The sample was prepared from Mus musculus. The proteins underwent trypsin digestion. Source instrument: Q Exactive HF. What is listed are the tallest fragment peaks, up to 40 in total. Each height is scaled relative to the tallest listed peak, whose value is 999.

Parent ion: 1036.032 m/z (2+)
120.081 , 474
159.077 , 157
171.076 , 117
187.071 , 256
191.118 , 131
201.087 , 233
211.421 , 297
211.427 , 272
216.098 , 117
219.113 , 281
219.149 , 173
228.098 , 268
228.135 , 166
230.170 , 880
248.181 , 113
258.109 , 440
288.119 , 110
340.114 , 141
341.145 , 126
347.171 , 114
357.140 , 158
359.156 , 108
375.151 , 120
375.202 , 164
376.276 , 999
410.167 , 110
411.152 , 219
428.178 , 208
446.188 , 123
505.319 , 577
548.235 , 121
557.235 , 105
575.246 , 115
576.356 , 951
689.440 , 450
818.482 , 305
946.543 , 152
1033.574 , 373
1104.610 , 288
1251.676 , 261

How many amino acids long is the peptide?
The peptide is 17 residues long.

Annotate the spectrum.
[(376.276, "y1 +K(tmt)"), (505.319, "y2 +E"), (576.356, "y3 +A"), (689.440, "y4 +I"), (818.482, "y5 +E"), (946.543, "y6 +Q"), (1033.574, "y7 +S"), (1104.610, "y8 +A"), (1251.676, "y9 +F"), (375.151, "b4"), (446.188, "b5 +A"), (171.076, "b2-H2O"), (228.098, "b3-H2O"), (357.140, "b4-H2O"), (428.178, "b5-H2O"), (575.246, "b6-H2O"), (159.077, "TG internal"), (187.071, "GE internal"), (191.118, "AF-CO internal"), (201.087, "EA internal"), (216.098, "SQ internal"), (219.113, "AF internal"), (228.135, "VQ internal"), (258.109, "QE internal"), (288.119, "TGE internal"), (347.171, "QFA internal"), (359.156, "TGEA internal"), (375.202, "FVQ internal"), (120.081, "immonium F"), (230.170, "tag ion")]

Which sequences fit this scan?
STGEAFVQFASQEIAEK(tmt)
Estimated confidence: 0.99

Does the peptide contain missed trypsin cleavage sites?
There are none.

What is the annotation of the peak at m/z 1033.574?
Peak at m/z 1033.574, assigned y7: the last 7 residues (SQEIAEK), charge 1+.